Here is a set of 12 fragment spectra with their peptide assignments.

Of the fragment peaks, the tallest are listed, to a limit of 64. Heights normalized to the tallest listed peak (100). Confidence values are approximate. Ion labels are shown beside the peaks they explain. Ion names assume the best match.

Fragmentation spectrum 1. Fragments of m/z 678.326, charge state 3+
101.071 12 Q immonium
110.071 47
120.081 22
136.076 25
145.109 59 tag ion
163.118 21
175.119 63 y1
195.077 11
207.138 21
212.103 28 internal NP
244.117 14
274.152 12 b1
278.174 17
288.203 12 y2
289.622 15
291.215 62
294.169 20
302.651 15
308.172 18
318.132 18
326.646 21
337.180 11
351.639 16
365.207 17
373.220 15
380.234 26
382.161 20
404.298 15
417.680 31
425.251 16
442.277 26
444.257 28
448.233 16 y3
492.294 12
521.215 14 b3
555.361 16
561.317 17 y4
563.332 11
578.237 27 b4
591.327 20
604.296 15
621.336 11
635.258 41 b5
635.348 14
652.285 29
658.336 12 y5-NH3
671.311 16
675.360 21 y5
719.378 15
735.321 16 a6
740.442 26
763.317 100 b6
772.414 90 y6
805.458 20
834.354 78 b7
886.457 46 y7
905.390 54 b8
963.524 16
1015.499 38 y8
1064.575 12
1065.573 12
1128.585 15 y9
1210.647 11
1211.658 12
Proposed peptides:
1) (itraq4)-ESC(cam)GGQAAIENPNLC(cam)LR 99%
Source protein: Transmembrane protein 190 (Tmem190, Q9D2E9)
Location: 41-57
Taxon: Mus musculus

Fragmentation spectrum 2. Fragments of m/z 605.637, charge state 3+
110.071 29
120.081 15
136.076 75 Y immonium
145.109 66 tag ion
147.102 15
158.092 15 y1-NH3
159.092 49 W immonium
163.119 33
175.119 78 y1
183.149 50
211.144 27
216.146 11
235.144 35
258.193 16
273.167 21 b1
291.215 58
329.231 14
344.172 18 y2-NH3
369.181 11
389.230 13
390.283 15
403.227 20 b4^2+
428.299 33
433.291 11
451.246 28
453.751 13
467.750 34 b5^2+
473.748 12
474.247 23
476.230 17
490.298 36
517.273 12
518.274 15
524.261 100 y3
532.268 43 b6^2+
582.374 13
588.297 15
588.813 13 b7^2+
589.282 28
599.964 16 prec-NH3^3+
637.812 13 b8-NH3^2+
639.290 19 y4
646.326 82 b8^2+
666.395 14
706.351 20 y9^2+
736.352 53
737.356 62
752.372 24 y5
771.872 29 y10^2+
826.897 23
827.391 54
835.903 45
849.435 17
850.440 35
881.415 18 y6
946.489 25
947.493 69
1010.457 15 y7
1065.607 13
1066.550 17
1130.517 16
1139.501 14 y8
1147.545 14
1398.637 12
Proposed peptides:
1) (itraq4)-QMK(itraq4)EEELDYWR 99%
Source protein: Cilia- and flagella- associated protein 210 (Cfap210, A0JLY1)
Location: 442-452
Taxon: Mus musculus

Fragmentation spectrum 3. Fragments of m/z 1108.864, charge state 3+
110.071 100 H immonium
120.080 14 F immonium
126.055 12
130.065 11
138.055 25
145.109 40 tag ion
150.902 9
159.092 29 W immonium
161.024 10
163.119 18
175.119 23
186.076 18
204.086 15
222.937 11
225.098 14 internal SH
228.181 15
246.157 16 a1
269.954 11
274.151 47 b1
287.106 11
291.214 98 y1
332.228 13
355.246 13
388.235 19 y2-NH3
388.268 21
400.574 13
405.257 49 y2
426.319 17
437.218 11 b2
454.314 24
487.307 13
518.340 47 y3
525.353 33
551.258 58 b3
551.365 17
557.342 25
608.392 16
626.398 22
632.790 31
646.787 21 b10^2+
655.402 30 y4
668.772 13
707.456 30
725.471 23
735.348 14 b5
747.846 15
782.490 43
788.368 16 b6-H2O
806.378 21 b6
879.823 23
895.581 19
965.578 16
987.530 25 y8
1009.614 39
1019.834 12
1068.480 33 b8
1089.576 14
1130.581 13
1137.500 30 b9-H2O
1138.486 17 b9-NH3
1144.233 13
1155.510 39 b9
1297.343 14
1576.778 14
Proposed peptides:
1) (itraq4)-EYNPSAFDSHWLGTPSTMATSASSHLNK(itraq4) 90%
Source protein: Glutamine synthetase (Glul, A0ABJ3FL53)
Location: 113-140
Taxon: Mus musculus

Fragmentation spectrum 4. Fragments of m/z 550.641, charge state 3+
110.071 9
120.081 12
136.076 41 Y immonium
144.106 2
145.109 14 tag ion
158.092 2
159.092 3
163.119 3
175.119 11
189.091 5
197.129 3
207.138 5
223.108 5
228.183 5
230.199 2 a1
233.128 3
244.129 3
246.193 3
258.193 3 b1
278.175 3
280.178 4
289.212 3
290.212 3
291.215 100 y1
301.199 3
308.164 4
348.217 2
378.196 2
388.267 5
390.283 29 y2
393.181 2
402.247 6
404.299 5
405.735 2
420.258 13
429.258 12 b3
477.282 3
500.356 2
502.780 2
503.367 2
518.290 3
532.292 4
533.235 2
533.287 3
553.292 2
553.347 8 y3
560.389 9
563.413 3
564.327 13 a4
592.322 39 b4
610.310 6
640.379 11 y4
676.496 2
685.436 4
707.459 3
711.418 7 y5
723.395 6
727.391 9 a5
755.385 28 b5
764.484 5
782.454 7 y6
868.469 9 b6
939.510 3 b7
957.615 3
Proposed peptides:
1) (itraq4)-LGNYYIAASYVK(itraq4) 99%
Source protein: Gamma-glutamyl hydrolase (Ggh, Q9Z0L8)
Location: 50-61
Taxon: Mus musculus

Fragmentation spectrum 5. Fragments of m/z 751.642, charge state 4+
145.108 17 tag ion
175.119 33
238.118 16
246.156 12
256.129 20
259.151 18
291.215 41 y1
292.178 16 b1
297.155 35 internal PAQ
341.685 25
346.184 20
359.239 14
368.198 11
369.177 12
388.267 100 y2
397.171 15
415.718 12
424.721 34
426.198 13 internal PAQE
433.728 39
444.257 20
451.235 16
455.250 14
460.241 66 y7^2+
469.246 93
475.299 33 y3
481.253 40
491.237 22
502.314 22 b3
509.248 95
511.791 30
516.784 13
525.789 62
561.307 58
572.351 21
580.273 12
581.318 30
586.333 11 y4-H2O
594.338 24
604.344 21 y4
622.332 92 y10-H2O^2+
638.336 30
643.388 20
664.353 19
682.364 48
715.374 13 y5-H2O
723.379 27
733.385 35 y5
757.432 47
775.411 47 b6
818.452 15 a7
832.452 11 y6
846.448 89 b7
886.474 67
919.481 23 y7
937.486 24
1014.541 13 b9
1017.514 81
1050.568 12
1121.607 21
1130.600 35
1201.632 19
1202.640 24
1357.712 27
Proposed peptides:
1) (itraq4)-FPLSEGAPAQEATVEAQLTSVEESPK(itraq4) 90%
Source protein: Fibrous sheath CABYR-binding protein (Fscb, A1EGX6)
Location: 930-955
Taxon: Mus musculus

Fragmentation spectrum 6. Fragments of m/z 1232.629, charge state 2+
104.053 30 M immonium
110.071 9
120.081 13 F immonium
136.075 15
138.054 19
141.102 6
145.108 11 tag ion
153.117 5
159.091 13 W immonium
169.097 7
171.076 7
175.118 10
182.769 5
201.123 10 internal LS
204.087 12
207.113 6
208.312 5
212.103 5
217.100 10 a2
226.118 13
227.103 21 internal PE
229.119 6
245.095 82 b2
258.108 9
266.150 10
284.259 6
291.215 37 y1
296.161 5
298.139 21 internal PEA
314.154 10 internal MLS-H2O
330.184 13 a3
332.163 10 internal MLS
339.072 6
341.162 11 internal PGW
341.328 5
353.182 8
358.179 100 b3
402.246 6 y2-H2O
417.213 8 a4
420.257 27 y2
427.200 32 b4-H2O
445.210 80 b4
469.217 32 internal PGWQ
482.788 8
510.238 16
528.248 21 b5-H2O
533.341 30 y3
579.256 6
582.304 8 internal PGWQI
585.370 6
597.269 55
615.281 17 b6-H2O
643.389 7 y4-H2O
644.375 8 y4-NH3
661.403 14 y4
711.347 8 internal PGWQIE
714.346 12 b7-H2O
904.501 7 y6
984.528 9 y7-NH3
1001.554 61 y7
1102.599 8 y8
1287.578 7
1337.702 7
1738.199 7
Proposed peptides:
1) (ac)-AMLSTSVVPEAFSTPGWQIEK(itraq4) 99%
Source protein: Cilia- and flagella-associated protein 107 (Cfap107, Q4KKZ1)
Location: 2-22
Taxon: Mus musculus

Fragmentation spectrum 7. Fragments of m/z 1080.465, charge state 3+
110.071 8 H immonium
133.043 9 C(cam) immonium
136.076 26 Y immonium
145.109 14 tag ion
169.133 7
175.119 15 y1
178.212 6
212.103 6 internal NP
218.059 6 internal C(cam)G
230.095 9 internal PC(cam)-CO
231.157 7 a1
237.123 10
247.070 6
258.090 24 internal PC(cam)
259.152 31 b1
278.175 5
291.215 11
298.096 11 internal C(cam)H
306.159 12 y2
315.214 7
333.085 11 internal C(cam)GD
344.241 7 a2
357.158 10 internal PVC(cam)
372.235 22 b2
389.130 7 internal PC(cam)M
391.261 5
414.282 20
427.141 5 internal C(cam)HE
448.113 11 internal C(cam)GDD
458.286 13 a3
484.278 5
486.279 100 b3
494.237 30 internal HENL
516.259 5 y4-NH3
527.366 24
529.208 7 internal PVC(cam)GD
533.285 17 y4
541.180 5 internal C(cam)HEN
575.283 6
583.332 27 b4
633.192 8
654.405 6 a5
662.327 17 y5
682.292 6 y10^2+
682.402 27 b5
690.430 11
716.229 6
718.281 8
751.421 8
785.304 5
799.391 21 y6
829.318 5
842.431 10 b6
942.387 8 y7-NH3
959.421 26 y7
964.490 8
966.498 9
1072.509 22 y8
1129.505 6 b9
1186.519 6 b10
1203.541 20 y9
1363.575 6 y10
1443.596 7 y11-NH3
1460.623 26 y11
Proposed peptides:
1) (itraq4)-NLNPVC(cam)GDDGQTYSNPC(cam)MLC(cam)HENLMR 99%
Source protein: Serine peptidase inhibitor, Kazal type 5 (Spink5, Q148R4)
Location: 959-984
Taxon: Mus musculus

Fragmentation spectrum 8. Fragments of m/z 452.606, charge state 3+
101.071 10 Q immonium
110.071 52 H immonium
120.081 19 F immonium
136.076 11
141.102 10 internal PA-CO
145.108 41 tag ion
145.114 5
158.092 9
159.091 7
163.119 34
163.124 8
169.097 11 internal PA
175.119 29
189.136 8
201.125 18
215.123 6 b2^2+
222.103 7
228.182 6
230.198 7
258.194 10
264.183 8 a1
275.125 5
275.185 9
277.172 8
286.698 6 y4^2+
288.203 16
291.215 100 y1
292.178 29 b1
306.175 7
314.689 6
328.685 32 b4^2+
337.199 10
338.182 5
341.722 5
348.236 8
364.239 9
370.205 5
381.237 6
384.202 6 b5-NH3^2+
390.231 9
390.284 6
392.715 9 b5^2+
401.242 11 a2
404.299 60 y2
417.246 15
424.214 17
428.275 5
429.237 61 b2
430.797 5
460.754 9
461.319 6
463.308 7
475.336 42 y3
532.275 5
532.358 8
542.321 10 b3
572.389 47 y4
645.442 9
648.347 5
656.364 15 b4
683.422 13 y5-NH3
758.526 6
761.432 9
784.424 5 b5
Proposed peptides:
1) (itraq4)-FHINQPALK(itraq4) 99%
Source protein: Outer mitochondrial transmembrane helix translocase (Atad1, Q9D5T0)
Location: 255-263
Taxon: Mus musculus

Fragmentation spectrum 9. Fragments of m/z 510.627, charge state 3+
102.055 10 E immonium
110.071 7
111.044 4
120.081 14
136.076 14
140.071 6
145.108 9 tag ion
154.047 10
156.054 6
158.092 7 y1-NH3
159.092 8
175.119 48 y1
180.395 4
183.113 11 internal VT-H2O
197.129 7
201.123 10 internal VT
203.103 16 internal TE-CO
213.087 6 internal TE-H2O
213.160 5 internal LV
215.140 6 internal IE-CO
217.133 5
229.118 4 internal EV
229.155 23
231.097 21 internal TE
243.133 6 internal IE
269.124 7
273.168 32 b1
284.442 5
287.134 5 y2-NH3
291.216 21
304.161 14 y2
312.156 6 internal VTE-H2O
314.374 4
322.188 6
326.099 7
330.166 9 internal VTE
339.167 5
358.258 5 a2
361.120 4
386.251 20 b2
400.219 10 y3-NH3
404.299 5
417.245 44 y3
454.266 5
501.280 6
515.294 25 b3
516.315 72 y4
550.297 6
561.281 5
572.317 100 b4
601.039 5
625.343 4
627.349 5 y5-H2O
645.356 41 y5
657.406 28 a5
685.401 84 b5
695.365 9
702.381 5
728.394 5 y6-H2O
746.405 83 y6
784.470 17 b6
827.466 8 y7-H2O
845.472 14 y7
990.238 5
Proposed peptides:
1) (itraq4)-QIEGLVTEVLER 99%
Source protein: Protein OS-9 (Os9, Q8K2C7)
Location: 576-587
Taxon: Mus musculus

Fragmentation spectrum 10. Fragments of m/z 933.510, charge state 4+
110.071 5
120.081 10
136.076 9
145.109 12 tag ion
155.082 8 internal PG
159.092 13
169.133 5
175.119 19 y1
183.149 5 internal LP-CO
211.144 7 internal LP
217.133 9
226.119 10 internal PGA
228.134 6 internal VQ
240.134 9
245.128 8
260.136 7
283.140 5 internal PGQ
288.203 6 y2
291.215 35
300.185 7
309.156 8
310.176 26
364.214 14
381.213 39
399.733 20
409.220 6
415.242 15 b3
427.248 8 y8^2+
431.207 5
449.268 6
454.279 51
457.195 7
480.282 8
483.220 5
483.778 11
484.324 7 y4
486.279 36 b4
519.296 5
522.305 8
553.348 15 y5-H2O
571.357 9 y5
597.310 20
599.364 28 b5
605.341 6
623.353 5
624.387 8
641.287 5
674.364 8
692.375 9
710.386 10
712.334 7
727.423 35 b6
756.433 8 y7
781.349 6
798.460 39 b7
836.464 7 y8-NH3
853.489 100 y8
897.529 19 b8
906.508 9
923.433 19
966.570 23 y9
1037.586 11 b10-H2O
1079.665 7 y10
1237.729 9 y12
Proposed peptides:
1) (itraq4)-AQAALQAVSAVQSGNLSLPGATANEGTLLPGQSPVLR 90%
Source protein: Polypyrimidine tract-binding protein 3 (Ptbp3, Q8BHD7)
Location: 118-154
Taxon: Mus musculus

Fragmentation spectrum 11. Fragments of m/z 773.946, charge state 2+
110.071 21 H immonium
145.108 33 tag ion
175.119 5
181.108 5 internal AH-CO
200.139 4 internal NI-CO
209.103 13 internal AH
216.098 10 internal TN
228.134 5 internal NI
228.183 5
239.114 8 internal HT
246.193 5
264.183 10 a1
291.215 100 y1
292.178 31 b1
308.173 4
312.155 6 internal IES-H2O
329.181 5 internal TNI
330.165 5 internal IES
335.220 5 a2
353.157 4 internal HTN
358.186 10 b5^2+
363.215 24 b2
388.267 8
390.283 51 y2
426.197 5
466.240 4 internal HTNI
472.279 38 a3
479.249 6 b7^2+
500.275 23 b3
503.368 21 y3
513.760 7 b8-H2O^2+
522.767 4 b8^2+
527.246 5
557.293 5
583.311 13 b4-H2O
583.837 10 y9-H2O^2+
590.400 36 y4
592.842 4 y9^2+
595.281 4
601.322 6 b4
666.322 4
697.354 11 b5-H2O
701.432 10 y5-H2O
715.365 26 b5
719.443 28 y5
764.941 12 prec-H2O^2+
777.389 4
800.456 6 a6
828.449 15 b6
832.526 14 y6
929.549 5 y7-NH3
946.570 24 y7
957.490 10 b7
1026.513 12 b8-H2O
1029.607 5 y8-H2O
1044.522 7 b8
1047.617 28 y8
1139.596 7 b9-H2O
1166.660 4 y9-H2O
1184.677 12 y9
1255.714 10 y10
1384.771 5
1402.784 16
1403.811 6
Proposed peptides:
1) (itraq4)-FAHTNIESLVK(itraq4) 99%
Source protein: Protein disulfide-isomerase A3 (Pdia3, P27773)
Location: 184-194
Taxon: Mus musculus

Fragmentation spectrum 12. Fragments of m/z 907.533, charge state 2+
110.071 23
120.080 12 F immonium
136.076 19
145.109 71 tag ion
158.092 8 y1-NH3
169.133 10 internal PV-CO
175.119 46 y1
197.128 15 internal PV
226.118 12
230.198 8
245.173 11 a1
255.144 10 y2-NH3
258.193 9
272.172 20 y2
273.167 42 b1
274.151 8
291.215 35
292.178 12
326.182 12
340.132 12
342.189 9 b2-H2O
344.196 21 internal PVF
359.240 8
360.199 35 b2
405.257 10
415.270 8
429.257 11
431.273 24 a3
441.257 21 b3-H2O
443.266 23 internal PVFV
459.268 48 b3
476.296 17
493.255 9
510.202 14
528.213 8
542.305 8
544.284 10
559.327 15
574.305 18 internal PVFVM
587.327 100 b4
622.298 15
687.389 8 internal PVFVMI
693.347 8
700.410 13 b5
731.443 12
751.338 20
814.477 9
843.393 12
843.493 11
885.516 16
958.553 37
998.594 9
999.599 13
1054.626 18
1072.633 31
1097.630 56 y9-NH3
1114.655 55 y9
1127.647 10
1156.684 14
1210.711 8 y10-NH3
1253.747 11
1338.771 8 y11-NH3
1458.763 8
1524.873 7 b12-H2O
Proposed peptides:
1) (itraq4)-QSVQIPVFVMIRPR 99%
Source protein: Copper homeostasis protein cutC homolog (Cutc, Q9D8X1)
Location: 71-84
Taxon: Mus musculus

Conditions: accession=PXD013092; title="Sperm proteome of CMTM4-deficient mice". The analysed material came from Mus musculus. Conditions of this sample: material: sperm; itraq mix: Cmtm4 knockout and wild type. The protease here was trypsin. Data were collected on Q Exactive.